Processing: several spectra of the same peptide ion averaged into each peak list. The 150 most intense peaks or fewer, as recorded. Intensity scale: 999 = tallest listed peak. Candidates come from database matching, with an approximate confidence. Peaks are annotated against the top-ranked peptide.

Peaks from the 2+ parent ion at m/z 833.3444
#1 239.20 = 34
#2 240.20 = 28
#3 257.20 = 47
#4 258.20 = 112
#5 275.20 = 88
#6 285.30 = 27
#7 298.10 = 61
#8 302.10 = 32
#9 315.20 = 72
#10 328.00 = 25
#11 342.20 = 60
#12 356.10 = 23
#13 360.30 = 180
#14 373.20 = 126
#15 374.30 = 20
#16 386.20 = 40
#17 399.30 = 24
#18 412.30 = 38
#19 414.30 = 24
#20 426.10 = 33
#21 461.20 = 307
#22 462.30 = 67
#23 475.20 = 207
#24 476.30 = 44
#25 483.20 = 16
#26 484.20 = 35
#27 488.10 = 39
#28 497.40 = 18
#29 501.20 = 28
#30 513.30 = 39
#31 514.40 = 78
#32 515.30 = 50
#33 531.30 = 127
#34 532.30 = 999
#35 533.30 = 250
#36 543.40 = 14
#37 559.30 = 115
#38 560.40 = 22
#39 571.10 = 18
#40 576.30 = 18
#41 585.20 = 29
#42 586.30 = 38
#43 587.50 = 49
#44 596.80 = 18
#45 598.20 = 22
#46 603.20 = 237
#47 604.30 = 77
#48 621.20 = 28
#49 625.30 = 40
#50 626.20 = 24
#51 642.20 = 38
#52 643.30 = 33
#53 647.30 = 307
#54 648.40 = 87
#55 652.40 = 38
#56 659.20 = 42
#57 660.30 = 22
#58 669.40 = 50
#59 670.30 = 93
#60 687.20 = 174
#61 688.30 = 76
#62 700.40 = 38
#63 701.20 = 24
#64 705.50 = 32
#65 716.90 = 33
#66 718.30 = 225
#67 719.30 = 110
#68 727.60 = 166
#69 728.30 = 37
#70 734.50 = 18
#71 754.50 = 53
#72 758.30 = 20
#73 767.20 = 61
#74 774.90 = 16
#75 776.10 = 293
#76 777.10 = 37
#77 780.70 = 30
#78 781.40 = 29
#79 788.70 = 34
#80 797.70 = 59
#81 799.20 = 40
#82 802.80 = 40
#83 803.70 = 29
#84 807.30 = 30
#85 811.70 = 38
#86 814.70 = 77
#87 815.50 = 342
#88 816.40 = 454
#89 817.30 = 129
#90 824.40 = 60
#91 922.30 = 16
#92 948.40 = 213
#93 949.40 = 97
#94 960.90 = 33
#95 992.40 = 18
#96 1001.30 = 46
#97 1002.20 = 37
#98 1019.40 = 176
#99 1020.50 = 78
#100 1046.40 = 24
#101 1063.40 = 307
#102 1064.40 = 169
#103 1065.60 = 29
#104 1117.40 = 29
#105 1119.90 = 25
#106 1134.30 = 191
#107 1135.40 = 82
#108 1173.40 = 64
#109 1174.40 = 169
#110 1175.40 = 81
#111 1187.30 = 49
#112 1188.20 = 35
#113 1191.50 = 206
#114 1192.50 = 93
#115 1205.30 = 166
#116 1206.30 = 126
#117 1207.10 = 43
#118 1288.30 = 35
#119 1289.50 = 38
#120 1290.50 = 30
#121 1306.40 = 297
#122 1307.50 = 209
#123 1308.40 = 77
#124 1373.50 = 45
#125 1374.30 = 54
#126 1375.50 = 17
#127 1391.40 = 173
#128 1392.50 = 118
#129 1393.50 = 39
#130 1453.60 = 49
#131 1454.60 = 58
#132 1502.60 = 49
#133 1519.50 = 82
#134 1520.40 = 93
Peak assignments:
y2+ 275.20
y3+ 461.20
y4+ 532.30
y5+ 647.30
y7+ 948.40
y8+ 1063.40
y9+ 1191.50
y10+ 1306.40
y11+ 1453.60
y11++ 727.60
y12++ 776.10
b3+ 360.30
b4+ 475.20
b5+ 603.20
b6+ 718.30
b8+ 1019.40
b9+ 1134.30
b10+ 1205.30
b11+ 1391.40
b12+ 1519.50
y2-H2O+ 257.20
y8-NH3+ 1046.40
y9-H2O+ 1173.40
y9-NH3+ 1174.40
y10-NH3+ 1289.50
b3-H2O+ 342.20
b5-H2O+ 585.20
b8-H2O+ 1001.30
b9-NH3+ 1117.40
b11-H2O+ 1373.50
b12-NH3+ 1502.60
y3+ 13C 462.30
b4+ 13C 476.30
y4+ 13C 533.30
b5+ 13C 604.30
y5+ 13C 648.40
b6+ 13C 719.30
y7+ 13C 949.40
b8-H2O+ 13C 1002.20
b8+ 13C 1020.50
y8+ 13C 1064.40
b9+ 13C 1135.40
y9-NH3+ 13C 1175.40
y9+ 13C 1192.50
b10+ 13C 1206.30
y10-NH3+ 13C 1290.50
y10+ 13C 1307.50
b11+ 13C 1392.50
b12+ 13C 1520.40
Candidate: DPFDQDDWDAWQK
Estimated confidence: 99%
Alternative assignments: none found
Modified residues: none | Formula: C75H96N18O26 | Theoretical neutral mass: 1664.6743 Da | Backbone bonds with an ion: 11 of 12 | Taxon: Rattus norvegicus | Order not fixed by the main ion series: D7-W8

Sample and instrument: Biological source: Rattus norvegicus. These are CID spectra. The fragment scans are low resolution (about ±0.5 m/z).